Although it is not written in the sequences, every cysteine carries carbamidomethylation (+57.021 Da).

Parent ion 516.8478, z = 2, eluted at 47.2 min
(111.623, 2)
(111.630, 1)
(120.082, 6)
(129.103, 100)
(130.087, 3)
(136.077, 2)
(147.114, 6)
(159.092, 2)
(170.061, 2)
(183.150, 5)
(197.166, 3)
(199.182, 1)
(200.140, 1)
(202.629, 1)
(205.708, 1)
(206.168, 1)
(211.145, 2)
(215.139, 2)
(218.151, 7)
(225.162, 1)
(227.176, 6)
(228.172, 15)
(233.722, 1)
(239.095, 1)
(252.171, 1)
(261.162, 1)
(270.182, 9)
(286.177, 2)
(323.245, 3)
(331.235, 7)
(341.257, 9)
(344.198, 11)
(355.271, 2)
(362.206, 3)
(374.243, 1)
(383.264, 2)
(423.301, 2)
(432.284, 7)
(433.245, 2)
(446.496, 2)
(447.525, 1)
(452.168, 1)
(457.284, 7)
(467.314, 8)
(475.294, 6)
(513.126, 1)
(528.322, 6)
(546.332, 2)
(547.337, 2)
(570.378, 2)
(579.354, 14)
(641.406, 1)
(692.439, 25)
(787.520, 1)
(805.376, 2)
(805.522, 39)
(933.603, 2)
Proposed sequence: VKILFTLAK
Est. probability: 99%
Modified residues: none
Elemental formula: C51H89N11O11
Matched intensity: 77%
Backbone bonds with an ion: 8 of 8
Organism: Homo sapiens
Marked peaks:
y(1) 147.114
y(2) 218.151
y(3) 331.235
y(4) 432.284
y(5) 579.354
y(6) 692.439
y(7) 805.522
y(8)^2 467.314
b(2) 228.172
b(3) 341.257
y(1)-18 129.103
y(1)-17 130.087
y(2)-18 200.140
y(7)-18 787.520
b(2)-17 211.145
b(3)-18 323.245
int IL-28 199.182
int TL 215.139
int IL 227.176
int LF 261.162
int TLA 286.177
int KIL 355.271
int ILF 374.243
int FTLA 433.245
int ILFT 475.294
immonium F 120.082

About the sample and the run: This sample is of Homo sapiens origin. The proteins underwent trypsin digestion. The data were collected using HCD fragmentation.